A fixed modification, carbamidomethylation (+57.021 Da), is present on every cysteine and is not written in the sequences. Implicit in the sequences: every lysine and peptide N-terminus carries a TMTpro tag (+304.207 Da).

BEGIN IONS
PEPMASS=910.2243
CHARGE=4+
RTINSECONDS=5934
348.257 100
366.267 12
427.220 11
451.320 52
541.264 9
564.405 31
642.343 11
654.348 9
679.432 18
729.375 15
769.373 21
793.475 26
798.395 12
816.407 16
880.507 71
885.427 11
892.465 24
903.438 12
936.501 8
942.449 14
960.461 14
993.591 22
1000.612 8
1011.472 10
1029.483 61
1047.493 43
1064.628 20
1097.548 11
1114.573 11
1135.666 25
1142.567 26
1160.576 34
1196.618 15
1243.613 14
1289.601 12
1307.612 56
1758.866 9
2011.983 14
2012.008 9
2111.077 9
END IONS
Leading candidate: SYSSSSGSLM[Oxidation]PSLENLDLSQVAAISNDLK (very strong, 99%)
Mods: oxidation on M10
Formula: C143[13C]14H259N35[15N]4O56S
Calculated mass: 3636.8690 Da
Precursor mass error: -0.2 ppm
Bond coverage: 16 of 28
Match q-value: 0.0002
Source protein: Neurofilament light polypeptide (Nefl, P19527)
Precursor neutral mass: 3636.868 Da
Order not fixed by the main ion series: S1-S3, P11-V21
Marked peaks:
* 880.507 = y5
* 1029.483 = b8-H2O
* 1307.612 = b10
* 451.320 = y1
* 1047.493 = b8
* 1160.576 = b9
* 564.405 = y2
* 1142.567 = b9-H2O
* 793.475 = y4
* 1135.666 = y8
* 993.591 = y6
* 1064.628 = y7
* 679.432 = y3
* 816.407 = b5
* 729.375 = b4
* 2011.983 = b17-CH4SO
* 1243.613 = b10-CH4SO
* 960.461 = b7
* 942.449 = b7-H2O
* 903.438 = b6
* 1289.601 = b10-H2O
* 798.395 = b5-H2O
* 642.343 = b3
* 427.220 = internal-PSLE
* 885.427 = b6-H2O
* 541.264 = internal-PSLEN
* 654.348 = internal-PSLENL

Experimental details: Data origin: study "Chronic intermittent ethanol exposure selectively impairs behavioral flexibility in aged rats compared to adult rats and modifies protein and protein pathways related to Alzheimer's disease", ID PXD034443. Biological source: Rattus norvegicus. Sample details: material: hippocampus; time: aged (70 weeks old at start); tmt mix: ethanol gavage and water gavage rats; fraction: 7. The digest was prepared with trypsin. Acquisition instrument: Q Exactive HF.